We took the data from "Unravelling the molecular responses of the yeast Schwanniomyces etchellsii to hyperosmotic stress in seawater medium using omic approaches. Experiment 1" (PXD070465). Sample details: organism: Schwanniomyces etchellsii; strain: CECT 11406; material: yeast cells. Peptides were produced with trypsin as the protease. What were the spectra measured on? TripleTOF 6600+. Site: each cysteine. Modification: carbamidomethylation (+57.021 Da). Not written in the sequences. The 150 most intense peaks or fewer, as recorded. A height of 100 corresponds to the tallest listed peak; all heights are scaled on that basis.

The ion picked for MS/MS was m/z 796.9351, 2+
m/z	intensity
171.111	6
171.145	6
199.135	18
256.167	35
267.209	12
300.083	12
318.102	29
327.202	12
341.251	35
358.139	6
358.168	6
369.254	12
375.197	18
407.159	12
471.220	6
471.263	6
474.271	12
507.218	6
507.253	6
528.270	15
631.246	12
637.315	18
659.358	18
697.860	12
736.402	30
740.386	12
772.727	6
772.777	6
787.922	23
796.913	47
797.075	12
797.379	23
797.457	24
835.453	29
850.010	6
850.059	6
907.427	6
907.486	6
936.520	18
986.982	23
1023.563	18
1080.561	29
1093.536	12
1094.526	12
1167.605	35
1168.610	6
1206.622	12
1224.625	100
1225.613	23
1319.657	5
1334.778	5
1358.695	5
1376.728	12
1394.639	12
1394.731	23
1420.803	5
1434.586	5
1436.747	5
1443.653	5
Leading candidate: VVGIGSGSTVVYVAER
Reliability: 99%
Not ruled out: n/a
PTMs: none
Chemical formula: C70H117N19O23
Calculated mass: 1591.8570 Da
Mass error: -0.8 ppm
Cleavages seen: 11 of 15
Measured neutral mass: 1591.856 Da
Stretches of unproven order: V11-Y12, A14-R16
Fragment annotation: 1224.625: y12; 256.167: b3; 1167.605: y11; 736.402: y6; 835.453: y7; 1080.561: y10; 787.922: parent-H2O++; 1394.731: y14; 375.197: y3; 936.520: y8; 1023.563: y9; 327.202: int VGIG; 369.254: b4; 474.271: y4; 697.860: y14++; 740.386: b9-H2O; 1206.622: y12-H2O; 1376.728: y14-H2O; 1168.610: y11 isotope; 358.168: y3-NH3